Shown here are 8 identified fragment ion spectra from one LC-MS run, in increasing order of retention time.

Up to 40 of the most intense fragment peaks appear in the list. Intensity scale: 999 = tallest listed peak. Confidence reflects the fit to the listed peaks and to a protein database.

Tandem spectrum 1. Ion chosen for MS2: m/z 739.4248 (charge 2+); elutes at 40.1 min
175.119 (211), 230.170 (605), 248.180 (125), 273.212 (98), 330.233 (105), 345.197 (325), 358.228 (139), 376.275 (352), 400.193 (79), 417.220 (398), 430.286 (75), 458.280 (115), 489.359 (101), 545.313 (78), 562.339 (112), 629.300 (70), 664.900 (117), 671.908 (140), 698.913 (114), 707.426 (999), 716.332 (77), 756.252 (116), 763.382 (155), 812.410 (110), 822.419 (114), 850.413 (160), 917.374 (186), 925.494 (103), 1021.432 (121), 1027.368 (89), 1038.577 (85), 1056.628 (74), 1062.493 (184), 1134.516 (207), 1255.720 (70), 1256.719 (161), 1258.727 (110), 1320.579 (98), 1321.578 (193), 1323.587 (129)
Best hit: (tmt)-QM(ox)NQELIK(tmt)
Probability: 90%
Formula: C58[13C]8H114N14[15N]2O19S
Precursor neutral mass: 1476.835 Da
Peak assignments: {"230.170": "whole tag", "330.233": "a1", "358.228": "b1", "376.275": "y1", "489.359": "y2", "707.426": "precursor-64^2+", "812.410": "b5-64", "925.494": "b6-64", "1038.577": "b7-64", "1056.628": "y7-64"}

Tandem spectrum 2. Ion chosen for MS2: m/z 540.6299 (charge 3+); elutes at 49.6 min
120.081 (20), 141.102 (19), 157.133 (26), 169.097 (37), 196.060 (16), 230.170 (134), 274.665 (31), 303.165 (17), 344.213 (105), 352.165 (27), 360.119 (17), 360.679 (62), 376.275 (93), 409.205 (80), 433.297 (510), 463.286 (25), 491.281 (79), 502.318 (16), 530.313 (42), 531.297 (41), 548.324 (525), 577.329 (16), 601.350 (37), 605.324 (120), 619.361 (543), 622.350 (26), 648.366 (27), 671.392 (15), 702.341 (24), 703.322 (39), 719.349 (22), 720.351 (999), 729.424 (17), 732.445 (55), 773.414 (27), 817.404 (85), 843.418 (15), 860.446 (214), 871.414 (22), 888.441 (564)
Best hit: (tmt)-NFNDPAIADGK(tmt)
Probability: 99%
Formula: C66[13C]8H116N16[15N]2O22
Precursor neutral mass: 1618.868 Da
Peak assignments: {"120.081": "imm F", "141.102": "int PA-28", "169.097": "int PA", "230.170": "whole tag", "274.665": "y3^2+", "344.213": "b1", "376.275": "y1", "433.297": "y2", "463.286": "a2", "491.281": "b2", "530.313": "y3-18", "531.297": "y3-17", "548.324": "y3", "577.329": "a3", "601.350": "y4-18", "605.324": "b3", "619.361": "y4", "702.341": "b4-18", "703.322": "b4-17", "720.351": "b4", "732.445": "y5", "817.404": "b5", "860.446": "a6", "871.414": "b6-17", "888.441": "b6"}

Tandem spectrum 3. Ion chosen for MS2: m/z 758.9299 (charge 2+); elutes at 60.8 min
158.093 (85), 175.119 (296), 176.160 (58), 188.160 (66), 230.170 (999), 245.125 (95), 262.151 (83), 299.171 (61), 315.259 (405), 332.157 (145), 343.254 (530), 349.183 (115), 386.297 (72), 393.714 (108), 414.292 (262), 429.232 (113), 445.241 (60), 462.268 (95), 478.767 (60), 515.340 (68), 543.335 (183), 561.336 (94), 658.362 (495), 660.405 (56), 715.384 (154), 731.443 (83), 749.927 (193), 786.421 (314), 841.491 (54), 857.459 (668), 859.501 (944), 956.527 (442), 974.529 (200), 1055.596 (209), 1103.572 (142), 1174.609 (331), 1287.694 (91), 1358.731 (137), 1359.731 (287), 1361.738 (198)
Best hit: (tmt)-LAEDGAAVVISSR
Probability: 99%
Formula: C62[13C]4H114N17[15N]O22
Precursor neutral mass: 1515.845 Da
Peak assignments: {"158.093": "y1-17", "175.119": "y1", "230.170": "whole tag", "245.125": "y2-17", "262.151": "y2", "299.171": "int GAAV", "315.259": "a1", "332.157": "y3-17", "343.254": "b1", "349.183": "y3", "386.297": "a2", "414.292": "b2", "445.241": "y4-17", "462.268": "y4", "478.767": "y10-18^2+", "515.340": "a3", "543.335": "b3", "561.336": "y5", "658.362": "b4", "660.405": "y6", "715.384": "b5", "731.443": "y7", "749.927": "precursor-18^2+", "786.421": "b6", "841.491": "y9-18", "857.459": "b7", "859.501": "y9", "956.527": "b8", "974.529": "y10", "1055.596": "b9", "1103.572": "y11", "1174.609": "y12"}

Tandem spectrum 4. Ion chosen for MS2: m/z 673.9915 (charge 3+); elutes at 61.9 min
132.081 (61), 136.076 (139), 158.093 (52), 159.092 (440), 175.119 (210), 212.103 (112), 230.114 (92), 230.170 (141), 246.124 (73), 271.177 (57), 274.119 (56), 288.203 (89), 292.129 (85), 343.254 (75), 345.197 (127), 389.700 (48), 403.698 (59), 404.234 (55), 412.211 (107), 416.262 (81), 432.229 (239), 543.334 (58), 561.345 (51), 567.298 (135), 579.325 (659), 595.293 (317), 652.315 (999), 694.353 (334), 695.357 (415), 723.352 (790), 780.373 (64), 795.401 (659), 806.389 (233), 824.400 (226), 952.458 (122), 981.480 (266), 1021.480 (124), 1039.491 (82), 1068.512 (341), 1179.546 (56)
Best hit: (tmt)-DSYGATQSWTDYQLR
Probability: 99%
Formula: C86[13C]4H131N22[15N]O30
Precursor neutral mass: 2018.953 Da
Peak assignments: {"136.076": "imm Y", "158.093": "y1-17", "159.092": "imm W", "175.119": "y1", "212.103": "int TQ-18", "230.114": "int TQ", "230.170": "whole tag", "246.124": "int SW-28", "271.177": "y2-17", "274.119": "int SW", "288.203": "y2", "292.129": "int YQ", "345.197": "b1", "404.234": "a2", "416.262": "y3", "432.229": "b2", "567.298": "a3", "579.325": "y4", "595.293": "b3", "652.315": "b4", "694.353": "y5", "695.357": "a5", "723.352": "b5", "795.401": "y6", "806.389": "b6-18", "824.400": "b6", "952.458": "b7", "981.480": "y7", "1021.480": "b8-18", "1039.491": "b8", "1068.512": "y8", "1179.546": "y9-17"}

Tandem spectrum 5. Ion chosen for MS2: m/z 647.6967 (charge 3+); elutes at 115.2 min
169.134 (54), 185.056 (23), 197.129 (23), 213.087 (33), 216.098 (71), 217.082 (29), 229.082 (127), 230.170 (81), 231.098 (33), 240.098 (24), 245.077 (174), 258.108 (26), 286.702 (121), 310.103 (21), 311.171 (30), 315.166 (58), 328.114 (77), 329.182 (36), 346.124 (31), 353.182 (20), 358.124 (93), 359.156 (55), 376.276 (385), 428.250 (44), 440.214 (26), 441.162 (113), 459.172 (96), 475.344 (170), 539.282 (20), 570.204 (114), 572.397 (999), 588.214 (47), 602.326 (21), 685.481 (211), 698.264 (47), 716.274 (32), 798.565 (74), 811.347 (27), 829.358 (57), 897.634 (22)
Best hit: (ac)-ADETEQLSQVILPVK(tmt)
Probability: 99%
Formula: C83[13C]4H146N19[15N]O29
Precursor neutral mass: 1940.068 Da
Peak assignments: {"169.134": "int PV-28", "197.129": "int PV", "213.087": "int ET-18", "216.098": "int SQ", "217.082": "int DE-28", "229.082": "b2", "230.170": "whole tag", "231.098": "int ET", "240.098": "int EQ-18", "245.077": "int DE", "258.108": "int EQ", "286.702": "y3^2+", "311.171": "int QLS-18", "315.166": "int SQV", "328.114": "int DET-18", "329.182": "int QLS", "346.124": "int DET", "358.124": "b3", "359.156": "int TEQ", "376.276": "y1", "428.250": "int LSQV", "441.162": "b4-18", "459.172": "b4", "475.344": "y2", "570.204": "b5-18", "572.397": "y3", "588.214": "b5", "685.481": "y4", "698.264": "b6-18", "716.274": "b6", "798.565": "y5", "811.347": "b7-18", "829.358": "b7", "897.634": "y6"}

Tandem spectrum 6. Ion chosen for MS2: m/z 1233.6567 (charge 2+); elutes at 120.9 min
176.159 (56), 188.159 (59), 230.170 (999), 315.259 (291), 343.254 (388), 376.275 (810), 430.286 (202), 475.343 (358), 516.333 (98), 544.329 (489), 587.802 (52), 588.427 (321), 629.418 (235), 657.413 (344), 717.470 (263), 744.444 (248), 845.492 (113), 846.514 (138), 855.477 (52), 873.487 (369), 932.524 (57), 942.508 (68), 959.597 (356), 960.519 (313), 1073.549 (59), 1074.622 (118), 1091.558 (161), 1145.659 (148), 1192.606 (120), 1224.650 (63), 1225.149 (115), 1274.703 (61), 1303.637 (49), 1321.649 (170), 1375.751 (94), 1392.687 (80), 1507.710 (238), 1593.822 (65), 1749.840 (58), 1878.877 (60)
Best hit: (tmt)-ISNLSESMTEADLEELVK(tmt)
Probability: 99%
Formula: C100[13C]8H182N22[15N]2O38S
Precursor neutral mass: 2465.299 Da
Peak assignments: {"230.170": "whole tag", "315.259": "a1", "343.254": "b1", "376.275": "y1", "430.286": "b2", "475.343": "y2", "516.333": "a3", "544.329": "b3", "588.427": "y3", "629.418": "a4", "657.413": "b4", "717.470": "y4", "744.444": "b5", "845.492": "a6", "846.514": "y5", "855.477": "b6-18", "873.487": "b6", "932.524": "a7", "942.508": "b7-18", "959.597": "y6", "960.519": "b7", "1073.549": "b8-18", "1074.622": "y7", "1091.558": "b8", "1145.659": "y8", "1192.606": "b9", "1224.650": "precursor-18^2+", "1225.149": "precursor-17^2+", "1274.703": "y9", "1303.637": "b10-18", "1321.649": "b10", "1375.751": "y10", "1392.687": "b11", "1507.710": "b12", "1593.822": "y12", "1749.840": "b14", "1878.877": "b15"}

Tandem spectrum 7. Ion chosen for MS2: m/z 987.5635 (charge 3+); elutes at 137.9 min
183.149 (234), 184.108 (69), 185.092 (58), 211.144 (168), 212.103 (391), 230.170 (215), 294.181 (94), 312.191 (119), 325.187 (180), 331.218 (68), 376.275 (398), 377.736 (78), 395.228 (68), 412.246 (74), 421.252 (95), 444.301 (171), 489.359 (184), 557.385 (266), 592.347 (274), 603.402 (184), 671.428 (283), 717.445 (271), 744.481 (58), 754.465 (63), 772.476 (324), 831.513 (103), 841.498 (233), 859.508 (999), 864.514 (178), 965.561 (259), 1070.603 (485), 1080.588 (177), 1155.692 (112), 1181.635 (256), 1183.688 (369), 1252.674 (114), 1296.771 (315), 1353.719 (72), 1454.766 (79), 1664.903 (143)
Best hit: (tmt)-TLLNTSPNLLPITTATDTFNNLK(tmt)
Probability: 99%
Formula: C127[13C]8H224N30[15N]2O41
Precursor neutral mass: 2959.669 Da
Peak assignments: {"183.149": "int LP-28", "184.108": "int PN-28", "185.092": "int SP", "211.144": "int LP", "212.103": "int PN", "230.170": "whole tag", "294.181": "int PIT-18", "312.191": "int PIT", "325.187": "int PNL", "331.218": "b1", "376.275": "y1", "444.301": "b2", "489.359": "y2", "557.385": "b3", "603.402": "y3", "671.428": "b4", "717.445": "y4", "744.481": "a5", "754.465": "b5-18", "772.476": "b5", "831.513": "a6", "841.498": "b6-18", "859.508": "b6", "864.514": "y5", "965.561": "y6", "1070.603": "b8", "1080.588": "y7", "1155.692": "a9", "1181.635": "y8", "1183.688": "b9", "1252.674": "y9", "1296.771": "b10", "1353.719": "y10", "1454.766": "y11", "1664.903": "y13"}

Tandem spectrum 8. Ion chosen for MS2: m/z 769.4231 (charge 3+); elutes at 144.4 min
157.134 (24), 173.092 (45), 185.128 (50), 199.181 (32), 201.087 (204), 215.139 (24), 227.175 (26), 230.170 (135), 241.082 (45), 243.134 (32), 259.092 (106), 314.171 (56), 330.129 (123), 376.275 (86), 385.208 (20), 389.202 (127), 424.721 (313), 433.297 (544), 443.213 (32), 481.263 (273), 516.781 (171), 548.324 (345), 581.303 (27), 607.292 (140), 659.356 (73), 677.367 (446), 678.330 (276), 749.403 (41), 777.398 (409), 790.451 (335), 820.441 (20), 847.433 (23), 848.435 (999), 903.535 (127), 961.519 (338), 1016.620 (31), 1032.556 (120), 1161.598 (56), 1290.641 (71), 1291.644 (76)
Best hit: (tmt)-DFDAVAIAEELLLEDGK(tmt)
Probability: 99%
Formula: C98[13C]8H170N20[15N]2O34
Precursor neutral mass: 2305.247 Da
Peak assignments: {"157.134": "int AI-28", "173.092": "int AE-28", "185.128": "int AI", "199.181": "int LL-28", "201.087": "int AE", "215.139": "int EL-28", "227.175": "int LL", "230.170": "whole tag", "241.082": "int EE-18", "243.134": "int EL", "259.092": "int EE", "314.171": "int IAE", "330.129": "int AEE", "376.275": "y1", "385.208": "int AIAE", "433.297": "y2", "443.213": "int IAEE", "548.324": "y3", "607.292": "b3", "659.356": "y4-18", "677.367": "y4", "678.330": "b4", "749.403": "a5", "777.398": "b5", "790.451": "y5", "820.441": "a6", "848.435": "b6", "903.535": "y6", "961.519": "b7", "1016.620": "y7", "1032.556": "b8", "1161.598": "b9", "1290.641": "b10", "1291.644": "b10 13C"}

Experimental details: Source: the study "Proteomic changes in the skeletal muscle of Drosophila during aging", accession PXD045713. Species of origin: Drosophila melanogaster. Thoraces (50 per sample) homogenised in 8 M urea, LysC/trypsin digestion, TMT 10-plex labelling, pooled, basic pH reverse-phase fractionation, acidic pH C18 nanoLC-MS/MS on Orbitrap Fusion, data-dependent HCD. The sample: run type: fraction series; strain: w1118; material: thorax (skeletal muscle), male; mixed conditions: age 1 week and 8 weeks; fraction: 12. Protease: trypsin. Fragment spectra were generated by HCD and measured on Orbitrap Fusion.